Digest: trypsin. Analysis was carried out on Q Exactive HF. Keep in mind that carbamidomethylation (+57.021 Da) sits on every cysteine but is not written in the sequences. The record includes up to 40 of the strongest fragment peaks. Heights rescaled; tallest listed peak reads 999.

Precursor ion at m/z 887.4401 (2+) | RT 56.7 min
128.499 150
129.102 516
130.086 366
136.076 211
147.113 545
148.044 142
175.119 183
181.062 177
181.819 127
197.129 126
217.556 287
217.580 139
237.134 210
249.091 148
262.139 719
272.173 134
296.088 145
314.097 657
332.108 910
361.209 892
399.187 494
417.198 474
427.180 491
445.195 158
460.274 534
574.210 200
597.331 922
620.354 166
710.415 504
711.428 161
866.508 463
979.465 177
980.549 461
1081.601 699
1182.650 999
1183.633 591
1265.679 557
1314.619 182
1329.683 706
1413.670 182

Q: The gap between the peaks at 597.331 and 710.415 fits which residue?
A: Peak-to-peak difference 113.084; matches leucine or isoleucine (L/I), residue mass 113.084.

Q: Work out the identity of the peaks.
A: 147.113: y1 +K; 262.139: y2 +D; 361.209: y3 +V; 460.274: y4 +V; 597.331: y5 +H; 710.415: y6 +I; 866.508: y8 +GV; 980.549: y9 +N; 1081.601: y10 +T; 1182.650: y11 +T; 1329.683: y12 +M[+15.9949]; 332.108: b3 +ESD; 445.195: b4 +I; 1314.619: b12; 1413.670: b13 +V; 129.102: y1-H2O; 130.086: y1-NH3; 1265.679: y12-CH4SO; 314.097: b3-H2O; 427.180: b4-H2O; 574.210: b5-H2O; 417.198: a4; 237.134: int. HV; 249.091: int. M[+15.9949]T

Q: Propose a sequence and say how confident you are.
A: ESDIM[+15.9949]TTNGVIHVVDK
Estimated probability: 0.99
Also possible: none found

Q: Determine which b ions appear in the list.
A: b3, b4, b12 and b13.

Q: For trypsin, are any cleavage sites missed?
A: None.